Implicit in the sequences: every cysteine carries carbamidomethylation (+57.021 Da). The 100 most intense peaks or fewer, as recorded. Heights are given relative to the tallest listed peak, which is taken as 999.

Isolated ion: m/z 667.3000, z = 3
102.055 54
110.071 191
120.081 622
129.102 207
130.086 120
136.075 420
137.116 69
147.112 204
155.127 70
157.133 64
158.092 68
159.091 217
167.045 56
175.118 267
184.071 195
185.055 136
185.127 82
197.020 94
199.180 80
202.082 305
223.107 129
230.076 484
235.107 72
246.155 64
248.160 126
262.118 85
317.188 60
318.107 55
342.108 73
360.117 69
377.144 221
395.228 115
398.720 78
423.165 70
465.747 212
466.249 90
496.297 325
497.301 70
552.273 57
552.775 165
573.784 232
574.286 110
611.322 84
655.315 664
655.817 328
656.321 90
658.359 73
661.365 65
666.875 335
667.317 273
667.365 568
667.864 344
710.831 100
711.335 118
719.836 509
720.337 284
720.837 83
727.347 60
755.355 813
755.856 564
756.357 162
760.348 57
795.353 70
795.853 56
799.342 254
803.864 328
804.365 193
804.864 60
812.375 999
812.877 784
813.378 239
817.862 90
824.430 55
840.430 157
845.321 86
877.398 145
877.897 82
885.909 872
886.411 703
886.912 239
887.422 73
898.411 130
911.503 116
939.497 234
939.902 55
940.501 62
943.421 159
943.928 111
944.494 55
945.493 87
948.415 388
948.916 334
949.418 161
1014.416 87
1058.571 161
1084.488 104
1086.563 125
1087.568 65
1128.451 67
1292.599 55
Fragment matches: 102.055 -> E immonium | 110.071 -> H immonium | 120.081 -> F immonium | 136.075 -> Y immonium | 158.092 -> y1-NH3 | 175.118 -> y1 | 202.082 -> a2 | 230.076 -> b2 | 246.155 -> y2 | 262.118 -> internal FN | 360.117 -> b3-NH3 | 377.144 -> b3 | 465.747 -> y7++ | 466.249 -> y7++ 13C | 496.297 -> y4 | 497.301 -> y4 13C | 573.784 -> y9++ | 574.286 -> y9++ 13C | 611.322 -> y5 | 655.315 -> y10++ | 655.817 -> y10++ 13C | 656.321 -> y10++ 13C2 | 710.831 -> y11-H2O++ | 711.335 -> y11-H2O++ 13C | 719.836 -> y11++ | 720.337 -> y11++ 13C | 720.837 -> y11++ 13C2 | 755.355 -> y12++ | 755.856 -> y12++ 13C | 756.357 -> y12++ 13C2 | 803.864 -> y13-NH3++ | 804.365 -> y13-NH3++ 13C | 804.864 -> y13-NH3++ 13C2 | 812.375 -> y13++ | 812.877 -> y13++ 13C | 813.378 -> y13++ 13C2 | 877.398 -> y14-NH3++ | 877.897 -> y14-NH3++ 13C | 885.909 -> y14++ | 886.411 -> y14++ 13C | 886.912 -> y14++ 13C2 | 887.422 -> y14++ 13C3 | 943.421 -> y15++ | 943.928 -> y15++ 13C | 1292.599 -> y10-NH3
Top hit: NDFNAEYSEYRDLHAR (confidence 99%)
Molecular formula: C86H122N26O30
Monoisotopic mass: 1998.8820 Da
Precursor mass error: -1.9 ppm
Share of listed intensity explained: 63%
From protein: RNA polymerase II elongation factor ELL (ELL, P55199)
Position in protein: 527-542
Taxon: Homo sapiens
Neutral mass: 1998.878 Da

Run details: Taxonomy: Homo sapiens. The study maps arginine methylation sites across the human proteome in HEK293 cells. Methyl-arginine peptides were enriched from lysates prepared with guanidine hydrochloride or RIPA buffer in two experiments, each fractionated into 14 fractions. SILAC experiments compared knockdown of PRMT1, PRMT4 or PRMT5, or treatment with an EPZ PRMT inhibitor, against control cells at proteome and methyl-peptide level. Recorded for this sample: strain: HEK293; material: cells; extract: total proteome; method: SILAC labelling; fraction: 12. Enzyme used for proteolysis: trypsin. Which fragmentation method? HCD.